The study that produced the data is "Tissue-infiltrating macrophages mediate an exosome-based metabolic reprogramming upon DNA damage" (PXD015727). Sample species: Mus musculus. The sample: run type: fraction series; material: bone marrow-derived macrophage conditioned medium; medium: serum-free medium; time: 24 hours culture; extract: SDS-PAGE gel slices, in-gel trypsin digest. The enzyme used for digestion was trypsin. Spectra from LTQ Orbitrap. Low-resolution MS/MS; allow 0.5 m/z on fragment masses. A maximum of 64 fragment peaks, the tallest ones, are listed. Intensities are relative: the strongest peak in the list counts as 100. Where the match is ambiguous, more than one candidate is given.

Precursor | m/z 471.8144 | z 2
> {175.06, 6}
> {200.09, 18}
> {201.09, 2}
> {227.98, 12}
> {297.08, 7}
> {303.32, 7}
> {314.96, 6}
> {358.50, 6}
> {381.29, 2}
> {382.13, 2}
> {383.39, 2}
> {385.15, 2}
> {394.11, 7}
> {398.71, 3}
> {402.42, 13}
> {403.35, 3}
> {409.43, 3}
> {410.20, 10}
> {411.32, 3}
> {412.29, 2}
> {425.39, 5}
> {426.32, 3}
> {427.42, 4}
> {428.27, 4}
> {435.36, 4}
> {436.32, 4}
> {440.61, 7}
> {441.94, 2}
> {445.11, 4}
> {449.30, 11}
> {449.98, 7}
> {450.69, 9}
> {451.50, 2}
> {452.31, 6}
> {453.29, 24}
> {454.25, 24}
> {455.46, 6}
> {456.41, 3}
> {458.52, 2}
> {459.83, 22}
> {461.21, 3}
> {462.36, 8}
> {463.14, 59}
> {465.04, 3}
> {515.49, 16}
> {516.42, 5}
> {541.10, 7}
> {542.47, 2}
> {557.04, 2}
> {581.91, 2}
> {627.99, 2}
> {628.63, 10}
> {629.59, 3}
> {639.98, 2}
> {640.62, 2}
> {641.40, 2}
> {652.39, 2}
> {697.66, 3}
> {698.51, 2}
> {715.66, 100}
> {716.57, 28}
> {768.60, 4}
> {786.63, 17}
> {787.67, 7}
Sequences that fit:
1. [Carbamidomethyl]-VASLLVKR (prob. 0.80)
2. something unlisted (prob. 0.20)
Measured neutral mass: 941.614 Da
Peaks accounted for: 715.66 (y6) | 463.14 (precursor-H2O^2) | 716.57 (y6 isotope) | 200.09 (a2) | 786.63 (y7) | 515.49 (y4) | 402.42 (y3) | 227.98 (b2) | 410.20 (b4-H2O) | 628.63 (y5) | 303.32 (y2) | 787.67 (y7 isotope) | 516.42 (y4 isotope) | 428.27 (b4) | 411.32 (b4-H2O isotope) | 629.59 (y5 isotope) | 403.35 (y3 isotope) | 697.66 (y6-H2O) | 640.62 (b6)